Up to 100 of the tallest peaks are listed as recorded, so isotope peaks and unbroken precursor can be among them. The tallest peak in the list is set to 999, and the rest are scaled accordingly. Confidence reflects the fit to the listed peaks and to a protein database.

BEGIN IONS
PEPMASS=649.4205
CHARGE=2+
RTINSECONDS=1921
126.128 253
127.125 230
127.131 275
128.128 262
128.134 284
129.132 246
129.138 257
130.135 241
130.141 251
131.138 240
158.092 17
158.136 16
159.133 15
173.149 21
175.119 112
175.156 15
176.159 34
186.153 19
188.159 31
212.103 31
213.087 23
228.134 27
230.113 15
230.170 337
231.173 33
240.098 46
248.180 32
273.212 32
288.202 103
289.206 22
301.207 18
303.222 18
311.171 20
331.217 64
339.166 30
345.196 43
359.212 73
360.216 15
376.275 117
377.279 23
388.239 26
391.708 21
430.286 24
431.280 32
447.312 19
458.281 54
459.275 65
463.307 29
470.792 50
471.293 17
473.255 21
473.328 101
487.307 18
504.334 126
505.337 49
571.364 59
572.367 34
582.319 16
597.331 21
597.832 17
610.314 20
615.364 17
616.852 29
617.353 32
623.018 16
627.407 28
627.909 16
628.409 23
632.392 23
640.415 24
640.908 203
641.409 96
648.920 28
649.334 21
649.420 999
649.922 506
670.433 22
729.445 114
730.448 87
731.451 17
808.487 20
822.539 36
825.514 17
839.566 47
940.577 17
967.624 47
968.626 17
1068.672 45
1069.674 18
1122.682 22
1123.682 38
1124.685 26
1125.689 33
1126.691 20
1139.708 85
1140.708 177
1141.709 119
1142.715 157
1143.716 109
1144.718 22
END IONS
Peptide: [+229.1629]-TGAPLRPK[+229.1629]
Conf.: good, 95%
Mods: a TMT 6/10/11-plex tag on the N-terminus and a TMT 6/10/11-plex tag on K8 | Elemental formula: C53[13C]8H106N14[15N]2O14 | Error: -1.5 ppm | Bonds covered: 5 of 7 | From protein: Filamin-A (cher, Q9VEN1) | Position in protein: 244-251 | Precursor neutral mass: 1296.826 Da | Order not fixed by the main ion series: P4-R6
Labelled peaks: reporter = 126.128, reporter = 127.125, reporter = 127.131, reporter = 128.128, reporter = 128.134, reporter = 129.132, reporter = 129.138, reporter = 130.135, reporter = 130.141, reporter = 131.138, cleaved tag = 230.170, cleaved tag M+1 = 231.173, a1+ = 303.222, b1+ = 331.217, y1+ = 376.275, y1+ M+1 = 377.279, b2+ = 388.239, a3+ = 431.280, b3+ = 459.275, y2+ = 473.328, precursor-H2O++ = 640.415, precursor-NH3++ = 640.908, precursor-NH3++ M+1 = 641.409, precursor++ = 649.420, precursor++ M+1 = 649.922, b6-NH3+ = 808.487, y5-NH3+ = 822.539, b6+ = 825.514, y5+ = 839.566, y7+ = 967.624, y7+ M+1 = 968.626

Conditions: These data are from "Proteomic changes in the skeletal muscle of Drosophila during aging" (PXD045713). organism=Drosophila melanogaster. Thoraces (50 per sample) homogenised in 8 M urea, LysC/trypsin digestion, TMT 10-plex labelling, pooled, basic pH reverse-phase fractionation, acidic pH C18 nanoLC-MS/MS on Orbitrap Fusion, data-dependent HCD. Recorded for this sample: run type: fraction series; strain: w1118; material: thorax (skeletal muscle), male; mixed conditions: age 1 week and 8 weeks; fraction: 2. Peptides were produced with trypsin as the protease. The instrument in this experiment was Orbitrap Fusion; ions were fragmented by HCD.